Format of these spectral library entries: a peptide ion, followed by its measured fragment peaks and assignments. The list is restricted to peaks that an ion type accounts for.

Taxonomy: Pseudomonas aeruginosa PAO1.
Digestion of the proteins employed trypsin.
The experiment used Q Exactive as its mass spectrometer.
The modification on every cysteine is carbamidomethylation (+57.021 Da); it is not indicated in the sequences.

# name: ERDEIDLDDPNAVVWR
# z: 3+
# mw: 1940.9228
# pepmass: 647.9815
     Mass INTENSITY Annotation
=============================
  158.093         5    y1-NH3
  159.091        22 W immonium
  171.113         9 internal AV
  175.119        54        y1
  184.107         6 internal PN-CO
  212.103        25 internal PN
  215.140         9 internal EI-CO
  243.133        10 internal EI
  245.074         8 internal DE
  283.140        13 internal PNA
  361.198        26        y2
  421.237        30      y7²⁺
  460.266        49        y3
  530.220        32        b4
  559.333        43        y4
  630.368        33        y5
  643.302        10        b5
  740.324        10    b6-H2O
  744.416        29        y6
  758.329       100        b6
  841.470        71        y7
  986.451        15        b8
 1083.470        22    b9-H2O
 1101.470        65        b9
$$$$
Posterior probability: 99%

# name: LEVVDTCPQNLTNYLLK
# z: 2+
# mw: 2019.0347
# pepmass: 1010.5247
     Mass INTENSITY Annotation
=============================
  171.149         4 internal VV-CO
  199.144         4 internal VV
  201.123         3 internal EV-CO
  215.139        27        a2
  226.118         4 internal PQ
  229.118         4 internal EV
  243.134       100        b2
  260.196         7        y2
  314.171         4 internal VVD
  340.159        12 internal PQN
  342.202        55        b3
  536.346         5        y4
  650.388        12        y5
  668.333         4 internal PQNLTN
  751.439        20        y6
  864.513         5        y7
 1203.675        63       y10
 1363.706        16       y11
 1364.705        20   y11 13C
 1562.758        12   y13-NH3
 1579.766        23       y13
 1580.773        28   y13 13C
$$$$
Posterior probability: 99%

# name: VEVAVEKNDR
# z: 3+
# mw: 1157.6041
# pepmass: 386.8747
     Mass INTENSITY Annotation
=============================
  171.113        32 internal VA
  175.119        79        y1
  201.123       100        a2
  229.119        44        b2
  322.164        11  y5-H2O²⁺
  380.701        11      y6²⁺
  404.189        14        y3
  416.221        44      y7²⁺
  465.756        10      y8²⁺
  530.282        11      y9²⁺
  532.285        39        y4
  643.315        12    y5-H2O
  661.328        68        y5
  760.397        43        y6
  831.430        48        y7
$$$$
Posterior probability: 99%

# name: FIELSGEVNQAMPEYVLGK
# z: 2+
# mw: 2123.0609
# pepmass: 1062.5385
     Mass INTENSITY Annotation
=============================
  201.123        11 internal LS
  204.134        15        y2
  233.164        57        a2
  261.159        76        b2
  317.218        37        y3
  390.203        48        b3
  416.286        11        y4
  805.444       100        y7
 1007.525        15        y9
 1249.618        20       y11
 1348.690        19       y12
$$$$
Posterior probability: 99%